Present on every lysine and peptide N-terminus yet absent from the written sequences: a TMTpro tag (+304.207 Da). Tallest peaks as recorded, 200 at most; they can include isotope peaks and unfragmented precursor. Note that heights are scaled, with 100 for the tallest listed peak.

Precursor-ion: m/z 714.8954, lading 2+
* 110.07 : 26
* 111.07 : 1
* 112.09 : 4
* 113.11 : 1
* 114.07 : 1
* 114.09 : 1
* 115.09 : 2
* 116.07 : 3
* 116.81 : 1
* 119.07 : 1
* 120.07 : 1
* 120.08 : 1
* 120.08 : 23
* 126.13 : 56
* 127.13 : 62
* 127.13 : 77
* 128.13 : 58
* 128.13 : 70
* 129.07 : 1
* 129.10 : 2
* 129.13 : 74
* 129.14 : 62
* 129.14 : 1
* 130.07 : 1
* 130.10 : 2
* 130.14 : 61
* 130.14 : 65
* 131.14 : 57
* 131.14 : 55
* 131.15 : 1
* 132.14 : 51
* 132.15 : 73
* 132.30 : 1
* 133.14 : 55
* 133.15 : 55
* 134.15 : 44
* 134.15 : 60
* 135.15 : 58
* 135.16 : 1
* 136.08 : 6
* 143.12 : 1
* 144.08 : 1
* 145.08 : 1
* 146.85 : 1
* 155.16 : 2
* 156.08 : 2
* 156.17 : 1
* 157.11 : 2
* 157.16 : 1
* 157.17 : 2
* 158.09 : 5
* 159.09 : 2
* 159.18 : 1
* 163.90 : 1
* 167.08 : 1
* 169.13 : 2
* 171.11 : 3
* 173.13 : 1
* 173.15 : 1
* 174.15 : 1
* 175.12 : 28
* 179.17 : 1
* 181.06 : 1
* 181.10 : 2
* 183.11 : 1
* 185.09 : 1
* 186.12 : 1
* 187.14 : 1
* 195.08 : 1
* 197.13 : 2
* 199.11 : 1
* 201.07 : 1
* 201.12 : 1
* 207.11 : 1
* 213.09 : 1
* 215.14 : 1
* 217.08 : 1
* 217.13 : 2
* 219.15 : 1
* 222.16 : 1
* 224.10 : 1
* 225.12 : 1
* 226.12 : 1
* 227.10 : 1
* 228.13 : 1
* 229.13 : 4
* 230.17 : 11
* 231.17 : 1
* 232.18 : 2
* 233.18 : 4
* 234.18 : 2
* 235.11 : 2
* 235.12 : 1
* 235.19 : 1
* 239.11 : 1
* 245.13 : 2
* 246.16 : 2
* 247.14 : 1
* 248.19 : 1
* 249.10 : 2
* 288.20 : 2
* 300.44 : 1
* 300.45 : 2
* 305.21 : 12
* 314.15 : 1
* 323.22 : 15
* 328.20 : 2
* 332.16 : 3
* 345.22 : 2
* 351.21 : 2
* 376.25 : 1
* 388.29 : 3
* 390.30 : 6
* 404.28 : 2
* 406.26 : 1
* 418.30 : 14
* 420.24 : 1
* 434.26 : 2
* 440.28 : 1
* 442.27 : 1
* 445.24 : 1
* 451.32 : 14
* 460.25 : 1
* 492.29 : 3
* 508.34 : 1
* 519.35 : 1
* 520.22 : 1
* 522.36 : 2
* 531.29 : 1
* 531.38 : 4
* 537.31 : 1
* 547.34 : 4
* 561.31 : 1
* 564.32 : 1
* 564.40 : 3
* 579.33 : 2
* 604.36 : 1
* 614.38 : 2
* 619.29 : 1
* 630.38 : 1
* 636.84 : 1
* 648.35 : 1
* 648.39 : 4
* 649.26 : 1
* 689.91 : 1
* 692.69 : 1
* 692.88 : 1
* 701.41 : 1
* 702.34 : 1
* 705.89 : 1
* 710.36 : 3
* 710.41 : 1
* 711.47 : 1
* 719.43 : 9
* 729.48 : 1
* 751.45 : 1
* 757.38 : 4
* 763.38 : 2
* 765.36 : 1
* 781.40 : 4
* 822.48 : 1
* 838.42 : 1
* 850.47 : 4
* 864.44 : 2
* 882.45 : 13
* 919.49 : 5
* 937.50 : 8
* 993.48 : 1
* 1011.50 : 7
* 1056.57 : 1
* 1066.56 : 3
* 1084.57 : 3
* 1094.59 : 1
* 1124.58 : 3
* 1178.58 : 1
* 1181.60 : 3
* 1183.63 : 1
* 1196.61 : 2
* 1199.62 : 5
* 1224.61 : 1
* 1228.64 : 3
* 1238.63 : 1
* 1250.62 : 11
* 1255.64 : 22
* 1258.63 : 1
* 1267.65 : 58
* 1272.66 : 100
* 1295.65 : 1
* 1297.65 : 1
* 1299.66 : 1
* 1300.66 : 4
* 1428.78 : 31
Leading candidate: LETAMSFVAR (confidence 99%)
Chemical formula: C57[13C]7H106N14[15N]2O18S | Theoretical neutral mass: 1427.7767 Da | Error: -0.3 ppm | Cleavages seen: 9 of 9 | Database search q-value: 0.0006 | Source protein: Collagen alpha-3(VI) chain (COL6A3, P12111) | Protein's organism: Homo sapiens | Termini: one end was not made by the enzyme | Order not shown by the fragments: none
Peaks accounted for:
immonium R-17: 112.09
immonium F: 120.08
tag reporter: 126.13
tag reporter: 127.13
tag reporter: 127.13
tag reporter: 128.13
tag reporter: 128.13
tag reporter: 129.13
tag reporter: 129.14
tag reporter: 129.14
tag reporter: 130.14
tag reporter: 130.14
tag reporter: 131.14
tag reporter: 131.14
tag reporter: 131.15
tag reporter: 132.14
tag reporter: 132.15
tag reporter: 133.14
tag reporter: 133.15
tag reporter: 134.15
tag reporter: 134.15
tag reporter: 135.15
tag reporter: 135.16
y1-18: 157.11
y1-17: 158.09
y1: 175.12
y2-17: 229.13
y2: 246.16
tag ion: 305.21
y3-17: 328.20
y3: 345.22
a1: 390.30
b1: 418.30
y4: 492.29
a2: 519.35
b2: 547.34
y5-18: 561.31
y5: 579.33
b3-18: 630.38
b3: 648.39
b4-18: 701.41
p-18^2: 705.89
y6: 710.36
b4: 719.43
y7: 781.40
a5: 822.48
b5: 850.47
y8-18: 864.44
y8: 882.45
b6-18: 919.49
b6: 937.50
y9-18: 993.48
y9: 1011.50
a7: 1056.57
b7-18: 1066.56
b7: 1084.57
b8: 1183.63
p: 1428.78

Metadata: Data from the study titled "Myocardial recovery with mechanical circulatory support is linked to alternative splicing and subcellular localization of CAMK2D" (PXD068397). The specimen is from Homo sapiens. Digestion was done with trypsin. Recorded on Q Exactive HF-X. Fragment peaks have been charge-reduced to 1+ wherever their charge could be determined.